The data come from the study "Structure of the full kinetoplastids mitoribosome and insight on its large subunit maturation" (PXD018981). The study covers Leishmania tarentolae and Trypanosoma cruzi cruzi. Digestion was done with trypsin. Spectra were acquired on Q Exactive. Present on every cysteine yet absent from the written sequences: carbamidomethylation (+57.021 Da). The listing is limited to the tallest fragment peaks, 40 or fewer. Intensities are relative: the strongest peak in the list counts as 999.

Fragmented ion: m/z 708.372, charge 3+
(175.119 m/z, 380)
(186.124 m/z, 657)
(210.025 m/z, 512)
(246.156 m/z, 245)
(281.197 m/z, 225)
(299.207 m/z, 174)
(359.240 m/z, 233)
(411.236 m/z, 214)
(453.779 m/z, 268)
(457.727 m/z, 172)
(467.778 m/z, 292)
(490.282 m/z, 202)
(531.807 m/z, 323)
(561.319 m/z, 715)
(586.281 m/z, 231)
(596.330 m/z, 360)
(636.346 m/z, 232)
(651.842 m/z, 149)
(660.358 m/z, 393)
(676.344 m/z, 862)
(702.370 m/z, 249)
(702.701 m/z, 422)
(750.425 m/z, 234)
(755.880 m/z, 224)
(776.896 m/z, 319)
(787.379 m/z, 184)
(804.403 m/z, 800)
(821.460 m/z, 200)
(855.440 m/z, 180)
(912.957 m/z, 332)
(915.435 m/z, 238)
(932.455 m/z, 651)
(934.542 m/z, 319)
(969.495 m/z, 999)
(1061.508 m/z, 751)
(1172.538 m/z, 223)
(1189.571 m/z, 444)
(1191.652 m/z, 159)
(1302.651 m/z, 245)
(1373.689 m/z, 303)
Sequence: GKLDKAHALQEQQDAMIAR - 99%
Intensity explained: 91% | Bonds covered: 16 of 18 | Precursor neutral mass: 2122.094 Da | Order not fixed by the main ion series: G1-K2, K5-A6
What each peak is:
mz,ion
175.12,y1+ +R
246.16,y2+ +A
359.24,y3+ +I
490.28,y4+ +M
561.32,y5+ +A
676.34,y6+ +D
804.40,y7+ +Q
932.46,y8+ +Q
1061.51,y9+ +E
1189.57,y10+ +Q
1302.65,y11+ +L
1373.69,y12+ +A
755.88,y13++ +H
855.44,y15++ +KA
912.96,y16++ +D
969.50,y17++ +L
186.12,b2+ +GK
299.21,b3+ +L
750.43,b7+
821.46,b8+ +A
411.24,b8++
934.54,b9+ +L
467.78,b9++
531.81,b10++ +Q
1191.65,b11+ +E
596.33,b11++
660.36,b12++ +Q
787.38,y7-NH3+
915.44,y8-NH3+
457.73,y8-H2O++
1172.54,y10-NH3+
586.28,y10-H2O++
281.20,b3-H2O+
651.84,b12-NH3++
702.37,prec-H2O+++
702.70,prec-NH3+++